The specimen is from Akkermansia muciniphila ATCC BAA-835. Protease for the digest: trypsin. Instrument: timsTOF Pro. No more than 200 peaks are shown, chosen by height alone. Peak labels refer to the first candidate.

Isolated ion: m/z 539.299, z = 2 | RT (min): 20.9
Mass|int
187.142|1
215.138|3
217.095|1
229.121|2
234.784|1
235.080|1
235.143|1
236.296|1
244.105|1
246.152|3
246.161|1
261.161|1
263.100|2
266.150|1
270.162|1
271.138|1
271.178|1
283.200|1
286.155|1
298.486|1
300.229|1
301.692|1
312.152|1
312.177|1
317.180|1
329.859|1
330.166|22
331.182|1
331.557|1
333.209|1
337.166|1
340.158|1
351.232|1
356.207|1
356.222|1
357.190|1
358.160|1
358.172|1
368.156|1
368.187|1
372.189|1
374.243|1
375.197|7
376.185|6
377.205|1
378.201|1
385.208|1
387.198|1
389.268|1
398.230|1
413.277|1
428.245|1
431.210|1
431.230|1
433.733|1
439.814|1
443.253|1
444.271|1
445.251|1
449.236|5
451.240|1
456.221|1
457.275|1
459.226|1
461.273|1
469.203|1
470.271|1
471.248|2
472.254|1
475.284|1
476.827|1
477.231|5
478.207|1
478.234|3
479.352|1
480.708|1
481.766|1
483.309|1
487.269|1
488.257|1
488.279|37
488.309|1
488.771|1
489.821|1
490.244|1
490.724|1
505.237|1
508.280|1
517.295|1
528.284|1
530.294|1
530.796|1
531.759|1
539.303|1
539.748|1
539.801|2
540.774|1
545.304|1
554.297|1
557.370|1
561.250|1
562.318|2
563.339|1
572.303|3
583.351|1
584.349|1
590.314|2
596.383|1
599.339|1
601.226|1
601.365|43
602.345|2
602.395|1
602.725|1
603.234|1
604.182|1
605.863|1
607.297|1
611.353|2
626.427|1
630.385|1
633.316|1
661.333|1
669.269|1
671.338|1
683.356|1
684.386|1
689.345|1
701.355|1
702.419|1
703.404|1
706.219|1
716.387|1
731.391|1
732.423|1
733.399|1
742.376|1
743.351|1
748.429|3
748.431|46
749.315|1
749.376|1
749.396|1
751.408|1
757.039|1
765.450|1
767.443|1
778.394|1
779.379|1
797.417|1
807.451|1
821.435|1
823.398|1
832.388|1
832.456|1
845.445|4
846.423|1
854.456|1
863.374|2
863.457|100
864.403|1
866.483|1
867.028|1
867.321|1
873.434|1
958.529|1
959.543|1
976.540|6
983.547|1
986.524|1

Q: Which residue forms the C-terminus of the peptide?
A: It is arginine (R).

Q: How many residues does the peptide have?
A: Length: 9 residues.

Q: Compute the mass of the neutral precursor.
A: 1076.583 Da. Working: subtract the proton mass 1.00728 from the m/z, then multiply by 2.

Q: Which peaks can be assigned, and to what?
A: 246.152: y2+ | 375.197: y3+ | 488.279: y4+ | 601.365: y5+ | 748.431: y6+ | 863.457: y7+ | 976.540: y8+ | 488.771: y8++ | 215.138: b2+ | 330.166: b3+ | 477.231: b4+ | 590.314: b5+ | 703.404: b6+ | 357.190: y3-H2O+ | 358.172: y3-NH3+ | 470.271: y4-H2O+ | 583.351: y5-H2O+ | 845.445: y7-H2O+ | 846.423: y7-NH3+ | 958.529: y8-H2O+ | 312.152: b3-H2O+ | 459.226: b4-H2O+ | 572.303: b5-H2O+ | 187.142: a2+ | 449.236: a4+ | 562.318: a5+ | 530.294: p-H2O++ | 263.100: internal-DF | 374.243: internal-FIL | 376.185: internal-LDF | 478.234: b4+ 13C | 530.796: p-H2O++ 13C | 584.349: y5-H2O+ 13C

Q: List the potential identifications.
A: TLDFILEAR (confidence 99%)

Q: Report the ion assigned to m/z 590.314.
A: At m/z 590.314: b5+, corresponding to the first 5 residues (TLDFI), charge 1+.